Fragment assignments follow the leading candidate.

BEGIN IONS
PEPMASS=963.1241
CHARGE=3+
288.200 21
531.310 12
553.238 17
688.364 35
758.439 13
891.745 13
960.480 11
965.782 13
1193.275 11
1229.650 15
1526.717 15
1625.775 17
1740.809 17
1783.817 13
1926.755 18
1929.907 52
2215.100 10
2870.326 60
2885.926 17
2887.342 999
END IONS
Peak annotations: y2 +LR (288.200); y6 (688.364); y16 (1783.817); y24^3+ (891.745); b14 (1526.717); b15 +V (1625.775); b16 +D (1740.809); parent (2887.342)
Proposed peptides:
#1 TLGLYGKDQQEAALVDMVNDGVEDLR, carrying a potassium ion in place of a proton (+37.956 Da) at an undetermined site, low
Neutral mass: 2886.350 Da

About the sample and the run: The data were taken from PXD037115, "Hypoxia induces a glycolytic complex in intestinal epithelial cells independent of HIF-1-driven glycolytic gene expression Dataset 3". Sample species: Homo sapiens. Cleaved with trypsin. The instrument used was Q Exactive. Processing: isotope clusters collapsed and converted to charge 1; other peaks left as measured.